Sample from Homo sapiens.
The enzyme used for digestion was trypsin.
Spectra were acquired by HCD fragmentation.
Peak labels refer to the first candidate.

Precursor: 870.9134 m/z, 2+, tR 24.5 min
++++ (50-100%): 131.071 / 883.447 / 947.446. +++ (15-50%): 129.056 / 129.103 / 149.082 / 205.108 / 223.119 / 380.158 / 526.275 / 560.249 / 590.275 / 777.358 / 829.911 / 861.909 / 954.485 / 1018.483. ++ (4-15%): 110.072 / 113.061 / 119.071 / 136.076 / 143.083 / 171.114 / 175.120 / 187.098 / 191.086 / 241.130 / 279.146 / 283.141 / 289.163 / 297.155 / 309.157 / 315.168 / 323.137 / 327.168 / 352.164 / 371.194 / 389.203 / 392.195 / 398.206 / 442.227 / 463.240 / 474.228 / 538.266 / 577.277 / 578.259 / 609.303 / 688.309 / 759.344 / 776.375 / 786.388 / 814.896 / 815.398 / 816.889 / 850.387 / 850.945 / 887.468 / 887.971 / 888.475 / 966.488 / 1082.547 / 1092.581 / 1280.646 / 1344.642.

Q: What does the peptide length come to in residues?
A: Residue count: 17.

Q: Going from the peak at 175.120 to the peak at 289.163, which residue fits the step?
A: The spacing comes out at 114.043. That corresponds to asparagine (N), residue mass 114.043.

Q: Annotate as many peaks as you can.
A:
ion	m/z
imm(Y)	136.076
y1	175.120
b3	283.141
y2	289.163
int(QAP)	297.155
int(PGGP)	309.157
b4-17	323.137
int(PTQ)	327.168
b5-17	380.158
int(PTQA)	398.206
y8-64^2	442.227
y8^2	474.228
y5-64	526.275
int(PGGPTQ)	538.266
b7-18	577.277
b7-17	578.259
y5	590.275
b9-18	776.375
b9-17	777.358
y7-64	786.388
y7	850.387
precursor-18^2	861.909
y8-64	883.447
y8	947.446
y9-64	954.485
y9	1018.483
y10-64	1082.547
y12-64	1280.646
y12	1344.642

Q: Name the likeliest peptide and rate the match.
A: QGPGGPTQAPPYPGM(ox)NR [good]

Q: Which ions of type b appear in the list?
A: b3.

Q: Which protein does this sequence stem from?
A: AT-rich interactive domain-containing protein 1B (ARID1B, Q8NFD5), residues 1549 to 1565.

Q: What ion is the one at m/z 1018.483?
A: It is y9 at m/z 1018.483: the last 9 residues (APPYPGMNR), charge 1+.

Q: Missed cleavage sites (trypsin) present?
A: Missed cleavages: none.